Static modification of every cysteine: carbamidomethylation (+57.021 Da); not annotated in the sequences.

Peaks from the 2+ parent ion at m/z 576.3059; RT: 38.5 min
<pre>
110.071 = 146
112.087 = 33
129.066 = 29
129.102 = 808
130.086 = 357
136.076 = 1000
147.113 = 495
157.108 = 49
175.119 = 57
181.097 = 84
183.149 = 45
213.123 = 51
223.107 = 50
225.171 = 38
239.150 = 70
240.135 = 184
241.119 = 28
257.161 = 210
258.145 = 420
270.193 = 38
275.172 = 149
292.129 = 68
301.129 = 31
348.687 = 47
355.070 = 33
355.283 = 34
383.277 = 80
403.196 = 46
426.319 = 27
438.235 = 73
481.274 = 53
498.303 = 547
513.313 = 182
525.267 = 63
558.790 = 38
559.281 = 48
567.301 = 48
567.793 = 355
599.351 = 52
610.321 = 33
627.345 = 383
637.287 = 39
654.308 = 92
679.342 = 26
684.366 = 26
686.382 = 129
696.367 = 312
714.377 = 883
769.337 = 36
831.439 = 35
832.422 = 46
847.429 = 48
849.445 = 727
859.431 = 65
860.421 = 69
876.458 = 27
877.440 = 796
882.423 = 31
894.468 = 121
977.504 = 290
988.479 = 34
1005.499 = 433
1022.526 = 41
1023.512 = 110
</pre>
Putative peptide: RIIDESYQK
Reliability: 99%
Matched intensity: 84% | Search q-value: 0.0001 | Order taken from the database: R1-I2
Labelled peaks:
  112.087 immonium R-NH3
  129.102 y1-H2O
  130.086 y1-NH3
  136.076 immonium Y
  147.113 y1
  257.161 y2-H2O
  258.145 y2-NH3
  270.193 b2
  275.172 y2
  292.129 int(YQ)
  348.687 b6-H2O++
  355.283 a3
  383.277 b3
  438.235 y3
  481.274 b4-NH3
  498.303 b4
  525.267 y4
  567.301 p-H2O++
  567.793 p-NH3++
  599.351 a5
  610.321 b5-NH3
  627.345 b5
  637.287 y5-NH3
  654.308 y5
  686.382 a6
  696.367 b6-H2O
  714.377 b6
  769.337 y6
  849.445 a7
  859.431 b7-H2O
  860.421 b7-NH3
  877.440 b7
  882.423 y7
  977.504 a8
  988.479 b8-NH3
  1005.499 b8

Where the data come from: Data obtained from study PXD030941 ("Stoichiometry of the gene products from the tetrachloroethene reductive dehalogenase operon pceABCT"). Species sampled: Dehalobacter restrictus. Proteolysis was carried out with trypsin. Spectra were recorded on Orbitrap Exploris 480 using HCD fragmentation.